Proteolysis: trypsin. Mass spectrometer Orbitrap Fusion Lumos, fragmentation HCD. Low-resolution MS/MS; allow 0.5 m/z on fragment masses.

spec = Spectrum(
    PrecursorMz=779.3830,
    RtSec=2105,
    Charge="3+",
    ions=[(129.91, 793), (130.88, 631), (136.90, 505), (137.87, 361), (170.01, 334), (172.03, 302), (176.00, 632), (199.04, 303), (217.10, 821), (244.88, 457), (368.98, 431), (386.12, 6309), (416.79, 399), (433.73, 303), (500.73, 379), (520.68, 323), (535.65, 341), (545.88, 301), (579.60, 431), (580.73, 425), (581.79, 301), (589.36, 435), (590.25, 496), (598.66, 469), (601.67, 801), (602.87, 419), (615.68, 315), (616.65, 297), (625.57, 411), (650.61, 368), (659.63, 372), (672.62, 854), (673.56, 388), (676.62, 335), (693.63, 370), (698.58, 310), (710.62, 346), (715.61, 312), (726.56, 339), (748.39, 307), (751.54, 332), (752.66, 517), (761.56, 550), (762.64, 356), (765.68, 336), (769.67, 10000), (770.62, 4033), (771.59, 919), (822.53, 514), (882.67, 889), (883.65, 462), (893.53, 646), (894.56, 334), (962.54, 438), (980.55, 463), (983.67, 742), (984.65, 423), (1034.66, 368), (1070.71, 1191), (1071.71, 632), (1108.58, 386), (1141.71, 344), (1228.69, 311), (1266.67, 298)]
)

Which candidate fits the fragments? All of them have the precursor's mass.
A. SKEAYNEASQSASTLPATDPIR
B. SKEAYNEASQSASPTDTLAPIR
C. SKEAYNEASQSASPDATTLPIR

A. How many b and y ions does each candidate match? 18 for A, 13 for B and 15 for C.

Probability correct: 0.99
Assignments: y5 at 601.67, y6 at 672.62, y6 M+1 at 673.56, y7-18 at 751.54, y7 at 769.67, y7 M+1 at 770.62, y8 at 882.67, y8 M+1 at 883.65, b8 at 893.53, b8 M+1 at 894.56, b9-18 at 962.54, b9 at 980.55, y9 at 983.67, y9 M+1 at 984.65, y10 at 1070.71, y10 M+1 at 1071.71, b10 at 1108.58, y11 at 1141.71, b12 at 1266.67